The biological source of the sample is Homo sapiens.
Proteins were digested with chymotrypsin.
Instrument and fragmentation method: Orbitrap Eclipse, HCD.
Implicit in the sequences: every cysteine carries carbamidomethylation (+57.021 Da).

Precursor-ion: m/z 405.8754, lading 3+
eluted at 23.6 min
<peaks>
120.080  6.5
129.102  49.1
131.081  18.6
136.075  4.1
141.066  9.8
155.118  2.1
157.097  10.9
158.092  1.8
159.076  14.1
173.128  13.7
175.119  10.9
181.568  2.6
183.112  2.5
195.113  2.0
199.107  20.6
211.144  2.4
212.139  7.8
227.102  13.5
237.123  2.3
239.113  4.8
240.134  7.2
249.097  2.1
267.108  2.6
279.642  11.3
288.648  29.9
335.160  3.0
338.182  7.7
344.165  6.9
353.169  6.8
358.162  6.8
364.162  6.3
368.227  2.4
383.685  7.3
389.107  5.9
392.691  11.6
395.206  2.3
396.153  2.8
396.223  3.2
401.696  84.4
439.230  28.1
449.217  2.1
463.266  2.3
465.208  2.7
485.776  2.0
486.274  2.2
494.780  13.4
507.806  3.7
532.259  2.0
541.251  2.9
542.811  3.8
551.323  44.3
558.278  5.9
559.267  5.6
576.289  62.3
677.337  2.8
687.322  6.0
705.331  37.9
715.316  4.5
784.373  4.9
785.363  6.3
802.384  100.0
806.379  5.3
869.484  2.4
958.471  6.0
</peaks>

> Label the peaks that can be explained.
175.119 -> y1 +R, 338.182 -> y2 +Y, 439.230 -> y3 +T, 576.289 -> y4 +H, 288.648 -> y4^2+, 705.331 -> y5 +E, 353.169 -> y5^2+, 802.384 -> y6 +P, 401.696 -> y6^2+, 958.471 -> y8 +GV, 159.076 -> b2 +GT, 158.092 -> y1-17, 558.278 -> y4-18, 559.267 -> y4-17, 279.642 -> y4-18^2+, 687.322 -> y5-18, 344.165 -> y5-18^2+, 784.373 -> y6-18, 785.363 -> y6-17, 392.691 -> y6-18^2+, 141.066 -> b2-18, 240.134 -> b3-18, 396.223 -> b5-18, 131.081 -> a2, 129.102 -> internal VG-28, 157.097 -> internal VG, 199.107 -> internal PE-28, 227.102 -> internal PE, 239.113 -> internal HT, 249.097 -> internal EH-18, 267.108 -> internal EH, 364.162 -> internal PEH, 465.208 -> internal PEHT, 136.075 -> imm Y

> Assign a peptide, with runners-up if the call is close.
GTVGVPEHTYR (confidence 99%)

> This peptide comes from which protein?
Thy-1 membrane glycoprotein (THY1, P04216), residues 65 to 75.

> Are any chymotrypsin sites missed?
Missed cleavage count: 1; located after Y10.

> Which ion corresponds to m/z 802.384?
It is y6 at m/z 802.384: the last 6 residues (PEHTYR), charge 1+.